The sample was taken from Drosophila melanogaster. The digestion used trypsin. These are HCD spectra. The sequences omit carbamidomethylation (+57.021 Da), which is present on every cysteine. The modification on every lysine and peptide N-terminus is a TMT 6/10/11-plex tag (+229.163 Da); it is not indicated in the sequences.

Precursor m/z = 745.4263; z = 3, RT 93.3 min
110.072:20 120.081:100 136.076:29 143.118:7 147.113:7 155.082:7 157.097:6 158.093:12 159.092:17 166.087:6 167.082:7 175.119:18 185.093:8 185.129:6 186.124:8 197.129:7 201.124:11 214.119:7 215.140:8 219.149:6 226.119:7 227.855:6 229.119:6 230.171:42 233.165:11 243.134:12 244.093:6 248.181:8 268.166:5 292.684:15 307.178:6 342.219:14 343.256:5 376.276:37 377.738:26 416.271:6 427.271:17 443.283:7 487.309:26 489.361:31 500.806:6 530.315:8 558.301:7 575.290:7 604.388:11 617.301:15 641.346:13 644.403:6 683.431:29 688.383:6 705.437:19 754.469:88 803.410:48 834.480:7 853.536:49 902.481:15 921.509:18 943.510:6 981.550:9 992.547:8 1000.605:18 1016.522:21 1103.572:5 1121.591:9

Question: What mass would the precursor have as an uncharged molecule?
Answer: It is 2233.257 Da, since (m/z − 1.00728) × 3 gives that value.

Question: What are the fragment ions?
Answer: 120.081 imm(F), 754.469 b6, 853.536 b7, 230.171 whole tag, 376.276 y1, 489.361 y2, 683.431 b5, 487.309 b3, 705.437 y4, 1000.605 b8, 921.509 y6, 243.134 int IE, 201.124 int DL-CO, 604.388 y3, 1121.591 y8, 215.140 int IE-CO, 992.547 y7, 834.480 y5, 197.129 int PV, 416.271 b2, 229.119 int DL, 268.166 int VAP, 1103.572 y8-H2O

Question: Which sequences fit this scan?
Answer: SVAPVAVFIEASETDLK - 99%

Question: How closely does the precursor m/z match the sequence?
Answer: The calculated m/z comes out at 745.4277, for an error of -1.8 ppm.

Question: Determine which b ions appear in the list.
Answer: b2, b3, b5, b6, b7 and b8.

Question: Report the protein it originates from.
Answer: Eukaryotic translation initiation factor 4G1, isoform B (eIF4G1, A8DZ29), residues 1544 to 1560.